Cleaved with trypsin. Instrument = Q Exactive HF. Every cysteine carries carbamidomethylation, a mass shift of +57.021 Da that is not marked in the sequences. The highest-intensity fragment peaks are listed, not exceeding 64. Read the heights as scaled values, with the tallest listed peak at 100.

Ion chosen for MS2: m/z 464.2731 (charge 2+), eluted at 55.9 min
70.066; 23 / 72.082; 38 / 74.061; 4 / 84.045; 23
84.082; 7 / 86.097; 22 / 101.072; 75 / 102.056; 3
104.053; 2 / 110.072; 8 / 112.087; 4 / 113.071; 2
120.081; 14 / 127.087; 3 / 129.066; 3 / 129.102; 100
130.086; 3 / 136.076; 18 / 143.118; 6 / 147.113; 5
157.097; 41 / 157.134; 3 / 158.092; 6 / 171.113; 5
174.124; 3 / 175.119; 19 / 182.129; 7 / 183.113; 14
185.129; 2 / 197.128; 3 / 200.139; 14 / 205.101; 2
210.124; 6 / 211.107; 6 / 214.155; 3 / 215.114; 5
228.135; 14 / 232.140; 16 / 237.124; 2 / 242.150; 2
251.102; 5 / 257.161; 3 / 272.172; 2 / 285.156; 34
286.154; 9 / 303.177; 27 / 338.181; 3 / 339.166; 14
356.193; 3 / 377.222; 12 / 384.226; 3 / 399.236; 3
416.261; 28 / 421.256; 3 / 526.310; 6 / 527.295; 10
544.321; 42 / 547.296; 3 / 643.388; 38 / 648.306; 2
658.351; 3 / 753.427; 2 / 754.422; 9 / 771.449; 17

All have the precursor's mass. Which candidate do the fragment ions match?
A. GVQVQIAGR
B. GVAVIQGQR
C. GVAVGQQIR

A, GVQVQIAGR.

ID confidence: very high
Fragment matches: {"y1": 175.119, "y2": 232.140, "y3": 303.177, "y4": 416.261, "y5": 544.321, "y6": 643.388, "y7": 771.449, "b2": 157.097, "b3": 285.156, "b4": 384.226, "b8": 753.427, "y1-NH3": 158.092, "y2-NH3": 215.114, "y3-NH3": 286.154, "y4-NH3": 399.236, "y5-NH3": 527.295, "y7-NH3": 754.422, "a2": 129.102, "a3": 257.161, "internal-AG": 129.066, "internal-IA-CO": 157.134, "internal-IA": 185.129, "internal-VQ-CO": 200.139, "internal-QI-CO": 214.155, "internal-VQ": 228.135, "internal-QI": 242.150, "internal-QVQ": 356.193, "V immonium": 72.082, "Q-NH3 immonium": 84.045, "L/I immonium": 86.097, "Q immonium": 101.072, "R-NH3 immonium": 112.087}